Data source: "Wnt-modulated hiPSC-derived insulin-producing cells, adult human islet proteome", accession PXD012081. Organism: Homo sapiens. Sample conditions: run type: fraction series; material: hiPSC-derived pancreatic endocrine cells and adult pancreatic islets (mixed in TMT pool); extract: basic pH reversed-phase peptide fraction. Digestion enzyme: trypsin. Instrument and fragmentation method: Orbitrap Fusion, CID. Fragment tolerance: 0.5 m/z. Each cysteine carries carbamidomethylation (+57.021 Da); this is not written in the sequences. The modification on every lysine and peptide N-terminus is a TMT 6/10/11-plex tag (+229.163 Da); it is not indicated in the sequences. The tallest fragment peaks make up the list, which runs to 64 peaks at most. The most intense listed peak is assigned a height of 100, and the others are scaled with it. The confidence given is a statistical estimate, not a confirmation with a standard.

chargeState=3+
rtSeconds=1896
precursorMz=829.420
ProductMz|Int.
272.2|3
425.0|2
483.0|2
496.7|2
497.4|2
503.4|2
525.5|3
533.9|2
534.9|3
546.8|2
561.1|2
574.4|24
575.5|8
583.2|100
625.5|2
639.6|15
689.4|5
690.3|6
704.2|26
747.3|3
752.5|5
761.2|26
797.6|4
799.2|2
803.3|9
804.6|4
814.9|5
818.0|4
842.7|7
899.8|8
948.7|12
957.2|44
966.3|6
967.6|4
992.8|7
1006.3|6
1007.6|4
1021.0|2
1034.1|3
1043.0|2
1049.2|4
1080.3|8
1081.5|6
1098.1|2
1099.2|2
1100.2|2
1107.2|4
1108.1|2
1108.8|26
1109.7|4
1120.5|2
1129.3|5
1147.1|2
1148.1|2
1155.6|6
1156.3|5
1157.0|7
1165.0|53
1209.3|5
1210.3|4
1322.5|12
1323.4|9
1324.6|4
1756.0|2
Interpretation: CKTGSGDIENYNDATQVR
Confidence: almost certain
Alternative assignments: none
Mods: only the fixed ones; Chemical formula: C97[13C]8H170N28[15N]2O37S; Calculated monoisotopic mass: 2485.2273 Da; Share of listed intensity explained: 59%; Backbone bonds with an ion: 13 of 17; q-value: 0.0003; Residues the ladder does not order: T3-G6, V17-R18
Identified fragments:
ion	m/z
y4	503.4
b6(2+)	525.5
y5	574.4
y5 iso1	575.5
b7(2+)	583.2
b8(2+)	639.6
y6	689.4
b9(2+)	704.2
b2	747.3
b10(2+)	761.2
y7	803.3
b12(2+)	899.8
b13(2+)	957.2
y8	966.3
b15-18(2+)	1034.1
b15(2+)	1043.0
y17(2+)	1049.2
y9	1080.3
y9 iso1	1081.5
b16(2+)	1107.2
y11	1322.5
y11 iso1	1323.4